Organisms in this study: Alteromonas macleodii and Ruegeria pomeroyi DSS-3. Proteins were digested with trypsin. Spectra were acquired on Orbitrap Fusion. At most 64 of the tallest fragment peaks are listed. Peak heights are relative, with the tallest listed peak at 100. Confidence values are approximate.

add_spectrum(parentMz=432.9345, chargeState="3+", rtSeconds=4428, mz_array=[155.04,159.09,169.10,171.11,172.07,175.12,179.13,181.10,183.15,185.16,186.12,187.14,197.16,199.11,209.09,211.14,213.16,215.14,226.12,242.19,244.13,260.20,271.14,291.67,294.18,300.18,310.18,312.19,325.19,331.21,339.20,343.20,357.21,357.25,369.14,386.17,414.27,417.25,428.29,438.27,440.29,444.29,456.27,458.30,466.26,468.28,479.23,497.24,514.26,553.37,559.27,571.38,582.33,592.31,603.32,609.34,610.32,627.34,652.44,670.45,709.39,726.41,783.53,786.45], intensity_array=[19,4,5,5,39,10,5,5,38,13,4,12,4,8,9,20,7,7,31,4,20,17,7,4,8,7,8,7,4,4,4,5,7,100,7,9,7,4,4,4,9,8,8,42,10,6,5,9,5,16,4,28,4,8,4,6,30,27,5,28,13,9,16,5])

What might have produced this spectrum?
1) GNVDKIVLTPIK - confident, 99%

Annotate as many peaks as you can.
y2 at 260.20, y3 at 357.25, y3++ at 179.13, y4 at 458.30, y5 at 571.38, y6 at 670.45, y7 at 783.53, b2 at 172.07, b3 at 271.14, b4 at 386.17, b5 at 514.26, b6 at 627.34, b7 at 726.41, y2-H2O at 242.19, y4-H2O at 440.29, y5-H2O at 553.37, y6-H2O at 652.44, b2-NH3 at 155.04, b4-NH3 at 369.14, b5-NH3 at 497.24, b6-H2O at 609.34, b6-NH3 at 610.32, b7-NH3 at 709.39, int(TP-CO) at 171.11, int(TP-H2O) at 181.10, int(PI-CO) at 183.15, int(IV-CO) at 185.16, int(LT-CO) at 187.14, int(TP) at 199.11, int(PI) at 211.14, int(IV) at 213.16, int(LT) at 215.14, int(DK) at 244.13, int(LTP-H2O) at 294.18, int(LTP) at 312.19, int(VDK) at 343.20, int(DKI) at 357.21

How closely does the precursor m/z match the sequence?
The error is +0.3 ppm relative to the theoretical m/z of 432.9344.

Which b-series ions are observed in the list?
b2, b3, b4, b5, b6 and b7.